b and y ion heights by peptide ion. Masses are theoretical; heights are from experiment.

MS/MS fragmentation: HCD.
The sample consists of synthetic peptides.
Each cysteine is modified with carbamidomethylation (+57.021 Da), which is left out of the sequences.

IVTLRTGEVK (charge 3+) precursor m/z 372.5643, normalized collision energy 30
147.113: 70 = y1
213.160: 13 = b2
246.181: 59 = y2
371.235: 4 = b7 2+
401.743: 7 = y7 2+
432.245: 2 = y4
435.756: 1 = b8 2+
452.267: 100 = y8 2+
501.801: 68 = y9 2+
533.293: 5 = y5
689.394: 4 = y6
802.478: 7 = y7
903.526: 7 = y8

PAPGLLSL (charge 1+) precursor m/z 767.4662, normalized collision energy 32
169.097: 7 = b2
219.134: 3 = y2
266.150: 1 = b3
323.171: 10 = b4
332.218: 3 = y3
436.255: 23 = b5
445.302: 1 = y4
549.340: 19 = b6
599.376: 100 = y6
636.372: 6 = b7
670.413: 8 = y7

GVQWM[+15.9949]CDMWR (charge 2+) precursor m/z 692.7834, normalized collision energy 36
157.097: 47 = b2
175.119: 86 = y1
285.156: 36 = b3
361.198: 33 = y2
492.239: 88 = y3
607.266: 42 = y4
767.296: 100 = y5
914.332: 40 = y6
1100.411: 29 = y7

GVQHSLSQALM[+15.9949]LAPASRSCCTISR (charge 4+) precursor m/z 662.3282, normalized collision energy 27
175.119: 2 = y1
419.214: 2 = b8 2+
432.205: 6 = y11 3+
454.733: 10 = b9 2+
511.275: 7 = b10 2+
542.590: 2 = y14 3+
563.758: 1 = y9 2+
580.285: 3 = y15 3+
584.793: 15 = b11 2+
599.277: 2 = y10 2+
622.331: 3 = b6
641.335: 5 = b12 2+
647.803: 100 = y11 2+
676.853: 3 = b13 2+
683.322: 31 = y12 2+
709.363: 2 = b7
739.864: 33 = y13 2+
813.381: 32 = y14 2+
837.421: 4 = b8
869.923: 6 = y15 2+
905.442: 1 = y16 2+
908.458: 14 = b9
1021.543: 6 = b10
1168.578: 2 = b11

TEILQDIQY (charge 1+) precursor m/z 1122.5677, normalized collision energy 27
231.098: 49 = b2
310.140: 16 = y2
344.182: 100 = b3
423.224: 4 = y3
457.266: 51 = b4
538.251: 2 = y4
585.324: 24 = b5
666.309: 12 = y5
700.351: 94 = b6
779.393: 6 = y6
813.435: 24 = b7
892.477: 1 = y7
941.494: 6 = b8

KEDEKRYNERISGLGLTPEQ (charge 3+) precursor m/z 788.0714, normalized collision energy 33
147.076: 70 = y1
258.145: 2 = b2
276.119: 13 = y2
373.172: 100 = y3
474.219: 10 = y4
502.214: 2 = b4
674.834: 3 = b10 2+
786.410: 6 = b6
803.403: 3 = b13 2+
859.945: 4 = b14 2+
866.952: 3 = y15 2+
888.455: 26 = b15 2+
931.000: 41 = y16 2+
944.997: 22 = b16 2+
995.521: 38 = y17 2+
1044.048: 1 = b18 2+
1053.035: 2 = y18 2+
1108.569: 27 = b19 2+
1117.556: 3 = y19 2+
1192.559: 2 = b9

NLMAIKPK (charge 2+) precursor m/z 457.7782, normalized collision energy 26
147.113: 9 = y1
228.134: 37 = b2
244.166: 14 = y2
344.215: 6 = y6 2+
359.175: 14 = b3
372.261: 9 = y3
400.757: 4 = y7 2+
430.212: 6 = b4
485.345: 10 = y4
556.382: 47 = y5
687.422: 100 = y6
768.444: 4 = b7

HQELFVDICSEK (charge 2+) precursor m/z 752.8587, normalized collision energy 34
147.113: 46 = y1
266.125: 100 = b2
276.155: 20 = y2
363.187: 37 = y3
395.167: 29 = b3
508.251: 36 = b4
523.218: 72 = y4
636.302: 83 = y5
655.320: 32 = b5
751.329: 50 = y6
754.388: 20 = b6
850.398: 53 = y7
869.415: 62 = b7
982.499: 14 = b8
997.466: 32 = y8
1110.550: 29 = y9
1239.593: 42 = y10
1367.651: 14 = y11

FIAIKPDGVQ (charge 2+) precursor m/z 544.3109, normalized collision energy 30
147.076: 58 = y1
246.145: 2 = y2
261.160: 53 = b2
332.197: 20 = b3
418.193: 1 = y4
445.281: 3 = b4
470.777: 1 = y9 2+
515.246: 41 = y5
643.341: 21 = y6
756.425: 15 = y7
785.456: 1 = b7
827.462: 100 = y8
842.477: 3 = b8
940.546: 6 = y9
941.545: 11 = b9

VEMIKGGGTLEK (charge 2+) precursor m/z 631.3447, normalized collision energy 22
147.113: 24 = y1
229.118: 49 = b2
276.155: 12 = y2
360.159: 54 = b3
395.227: 3 = y8 2+
451.769: 8 = y9 2+
473.243: 34 = b4
517.289: 100 = y10 2+
558.292: 5 = b11 2+
581.810: 37 = y11 2+
601.338: 6 = b5
604.330: 10 = y6
658.359: 12 = b6
661.352: 78 = y7
789.446: 55 = y8
873.450: 5 = b9
902.531: 17 = y9
986.534: 6 = b10
1033.571: 21 = y10
1115.577: 19 = b11

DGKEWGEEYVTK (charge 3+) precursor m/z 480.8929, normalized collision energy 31
147.113: 48 = y1
173.056: 7 = b2
248.160: 100 = y2
255.650: 7 = y4 2+
301.151: 8 = b3
308.640: 4 = b5 2+
337.151: 9 = b6 2+
347.229: 47 = y3
401.672: 5 = b7 2+
430.193: 19 = b4
466.193: 3 = b8 2+
510.292: 61 = y4
616.273: 16 = b5
634.812: 4 = y10 2+
639.335: 70 = y5
647.783: 2 = b11 2+
663.322: 9 = y11 2+
673.294: 31 = b6
768.377: 22 = y6
802.337: 19 = b7
825.399: 23 = y7
931.379: 10 = b8
1011.478: 5 = y8
1094.443: 3 = b9
1140.521: 3 = y9

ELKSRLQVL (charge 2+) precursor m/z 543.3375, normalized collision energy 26
132.102: 12 = y1
231.170: 34 = y2
243.134: 15 = b2
359.229: 5 = y3
371.229: 1 = b3
422.274: 97 = y7 2+
428.256: 32 = b7 2+
458.261: 4 = b4
472.313: 3 = y4
477.790: 75 = b8 2+
478.816: 82 = y8 2+
614.362: 8 = b5
628.414: 14 = y5
715.446: 100 = y6
727.446: 10 = b6
843.541: 81 = y7
855.505: 25 = b7
954.573: 8 = b8
956.625: 1 = y8

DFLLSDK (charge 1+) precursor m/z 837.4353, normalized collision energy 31
147.113: 23 = y1
262.140: 31 = y2
263.103: 92 = b2
349.172: 90 = y3
376.187: 100 = b3
462.256: 39 = y4
489.271: 19 = b4
575.340: 11 = y5

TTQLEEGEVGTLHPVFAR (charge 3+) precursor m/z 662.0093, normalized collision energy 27
175.119: 3 = y1
203.103: 24 = b2
246.156: 4 = y2
295.176: 3 = y5 2+
331.161: 25 = b3
363.706: 5 = y6 2+
393.224: 6 = y3
420.248: 2 = y7 2+
444.245: 22 = b4
470.772: 5 = y8 2+
492.293: 2 = y4
499.283: 26 = y9 2+
548.817: 22 = y10 2+
573.288: 5 = b5
589.346: 62 = y5
613.338: 10 = y11 2+
641.849: 66 = y12 2+
702.330: 4 = b6
706.370: 64 = y13 2+
726.405: 27 = y6
770.891: 100 = y14 2+
827.433: 91 = y15 2+
839.489: 8 = y7
891.463: 34 = y16 2+
940.536: 4 = y8
941.987: 3 = y17 2+
997.558: 22 = y9
1096.626: 8 = y10
1282.690: 2 = y12